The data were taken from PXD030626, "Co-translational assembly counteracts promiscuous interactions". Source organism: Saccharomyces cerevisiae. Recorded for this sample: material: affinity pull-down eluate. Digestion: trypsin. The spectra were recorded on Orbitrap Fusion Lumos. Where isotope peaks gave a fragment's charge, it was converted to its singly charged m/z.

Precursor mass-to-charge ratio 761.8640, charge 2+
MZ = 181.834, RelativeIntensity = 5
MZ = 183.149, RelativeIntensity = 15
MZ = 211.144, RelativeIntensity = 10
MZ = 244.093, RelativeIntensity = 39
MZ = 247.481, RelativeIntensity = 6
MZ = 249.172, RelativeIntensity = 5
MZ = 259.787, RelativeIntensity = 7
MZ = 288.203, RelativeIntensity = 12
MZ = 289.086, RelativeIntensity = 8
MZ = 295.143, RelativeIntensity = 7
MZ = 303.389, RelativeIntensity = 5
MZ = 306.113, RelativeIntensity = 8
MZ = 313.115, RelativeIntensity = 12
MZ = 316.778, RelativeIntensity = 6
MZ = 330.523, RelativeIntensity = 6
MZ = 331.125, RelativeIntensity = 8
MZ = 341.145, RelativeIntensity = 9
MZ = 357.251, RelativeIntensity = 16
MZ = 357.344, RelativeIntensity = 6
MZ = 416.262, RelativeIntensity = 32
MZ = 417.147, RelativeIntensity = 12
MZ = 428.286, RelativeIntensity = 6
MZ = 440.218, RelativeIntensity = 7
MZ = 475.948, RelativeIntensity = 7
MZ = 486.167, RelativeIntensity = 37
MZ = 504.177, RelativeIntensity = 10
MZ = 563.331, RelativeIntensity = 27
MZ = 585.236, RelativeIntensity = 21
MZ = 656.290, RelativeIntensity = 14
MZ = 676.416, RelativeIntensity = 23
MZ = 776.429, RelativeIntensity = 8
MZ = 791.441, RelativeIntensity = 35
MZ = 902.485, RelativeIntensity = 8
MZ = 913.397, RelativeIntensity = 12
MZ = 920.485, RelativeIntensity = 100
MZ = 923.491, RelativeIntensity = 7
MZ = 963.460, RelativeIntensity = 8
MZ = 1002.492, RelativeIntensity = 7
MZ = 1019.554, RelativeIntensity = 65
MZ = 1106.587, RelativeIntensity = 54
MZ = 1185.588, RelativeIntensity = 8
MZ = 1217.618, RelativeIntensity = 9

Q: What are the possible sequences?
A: (+42.01)-MDQSVEDLFGALR
Probability correct: 0.99
Not ruled out: none in contention

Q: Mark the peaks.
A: 288.20 y2; 416.26 y4; 563.33 y5; 676.42 y6; 791.44 y7; 920.49 y8; 1019.55 y9; 1106.59 y10; 289.09 b2; 417.15 b3; 504.18 b4; 1217.62 y11-NH3; 486.17 b4-H2O; 585.24 b5-H2O; 244.09 internal DQ; 313.12 internal DQS-H2O; 331.13 internal DQS

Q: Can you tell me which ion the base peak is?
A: The m/z 920.485 peak is y8, meaning the last 8 residues (EDLFGALR), charge 1+.

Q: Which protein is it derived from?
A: rRNA-processing protein FCF2 (FCF2, Q12035), residues 1 to 13.

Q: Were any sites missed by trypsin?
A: None were missed.